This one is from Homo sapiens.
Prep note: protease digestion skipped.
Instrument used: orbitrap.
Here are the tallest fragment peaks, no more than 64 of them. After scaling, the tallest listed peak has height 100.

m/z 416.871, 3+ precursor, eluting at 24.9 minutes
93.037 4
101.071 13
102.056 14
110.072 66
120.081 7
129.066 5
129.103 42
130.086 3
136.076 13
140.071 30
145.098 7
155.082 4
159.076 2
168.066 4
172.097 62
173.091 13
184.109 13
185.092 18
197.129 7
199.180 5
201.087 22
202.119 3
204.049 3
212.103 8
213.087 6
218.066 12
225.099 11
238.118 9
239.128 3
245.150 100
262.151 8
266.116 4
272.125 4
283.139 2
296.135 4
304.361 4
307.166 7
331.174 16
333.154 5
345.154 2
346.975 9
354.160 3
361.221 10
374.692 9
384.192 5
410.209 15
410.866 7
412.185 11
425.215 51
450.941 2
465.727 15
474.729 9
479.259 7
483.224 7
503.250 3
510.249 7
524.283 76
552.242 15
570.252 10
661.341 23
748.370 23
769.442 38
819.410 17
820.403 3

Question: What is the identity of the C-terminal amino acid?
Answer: The residue is tyrosine (Y).

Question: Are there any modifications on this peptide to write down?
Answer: None.

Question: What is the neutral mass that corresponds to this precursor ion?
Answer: Applying (m/z − 1.00728) × 3 yields 1247.591 Da.

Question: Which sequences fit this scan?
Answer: QTAEASHVSRY
Posterior probability: 99%
Also possible: none found

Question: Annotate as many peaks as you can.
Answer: 524.283: y4, 110.072: H immonium, 425.215: y3, 661.341: y5, 748.370: y6, 201.087: AE internal, 819.410: y7, 331.174: y5++, 410.209: y7++, 465.727: y8-H2O++, 102.056: E immonium, 136.076: Y immonium, 173.091: TA internal, 101.071: a1, 225.099: SH internal, 412.185: b4-H2O, 570.252: b6-H2O, 374.692: y6++, 474.729: y8++, 212.103: b2-H2O, 410.866: parent-H2O+++, 510.249: y9++, 483.224: b5-H2O, 145.098: TA-CO internal, 213.087: b2-NH3, 272.125: AEA internal, 296.135: ASH internal, 155.082: TA-H2O internal, 202.119: a2, 354.160: b7-H2O++, 159.076: AS internal, 283.139: b3-H2O

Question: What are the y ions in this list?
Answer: y3, y4, y5, y6, y7, y8 and y9.

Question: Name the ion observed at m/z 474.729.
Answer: Assignment for m/z 474.729: y8++, i.e. the last 8 residues (EASHVSRY), charge 2+.

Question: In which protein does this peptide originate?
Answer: Ankyrin repeat and LEM domain-containing protein 2 (ANKLE2, Q86XL3), residues 499 to 509.